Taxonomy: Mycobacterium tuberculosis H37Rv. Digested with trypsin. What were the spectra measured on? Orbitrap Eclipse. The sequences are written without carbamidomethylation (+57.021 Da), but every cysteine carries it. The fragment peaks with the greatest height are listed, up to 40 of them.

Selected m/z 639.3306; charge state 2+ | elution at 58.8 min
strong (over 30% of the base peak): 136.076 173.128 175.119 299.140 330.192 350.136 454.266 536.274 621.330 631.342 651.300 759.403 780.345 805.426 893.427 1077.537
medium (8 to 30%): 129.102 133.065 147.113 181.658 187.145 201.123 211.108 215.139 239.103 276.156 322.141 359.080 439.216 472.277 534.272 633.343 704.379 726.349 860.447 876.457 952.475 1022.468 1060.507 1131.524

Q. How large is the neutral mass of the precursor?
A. The calculation (m/z − 1.00728) × 2 returns 1276.647 Da.

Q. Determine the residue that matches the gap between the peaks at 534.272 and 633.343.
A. Measured gap 99.071 versus residue mass 99.068: a match to valine (V).

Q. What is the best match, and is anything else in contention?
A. TVSNATAVMIDR
Probability: 99%

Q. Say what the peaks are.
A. 175.119: y1 +R; 534.272: y4 +MID; 633.343: y5 +V; 704.379: y6 +A; 805.426: y7 +T; 876.457: y8 +A; 1077.537: y10 +SN; 201.123: b2 +TV; 1060.507: y10-NH3; 173.128: a2

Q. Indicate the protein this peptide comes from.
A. DegV domain-containing protein Rv2417c (Rv2417c, P9WP05), residues 199 to 210.

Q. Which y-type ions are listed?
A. y1, y4, y5, y6, y7, y8 and y10.

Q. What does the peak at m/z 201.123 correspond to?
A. You are looking at b2 at m/z 201.123, which corresponds to the first 2 residues (TV), charge 1+.

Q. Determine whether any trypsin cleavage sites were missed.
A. There are none.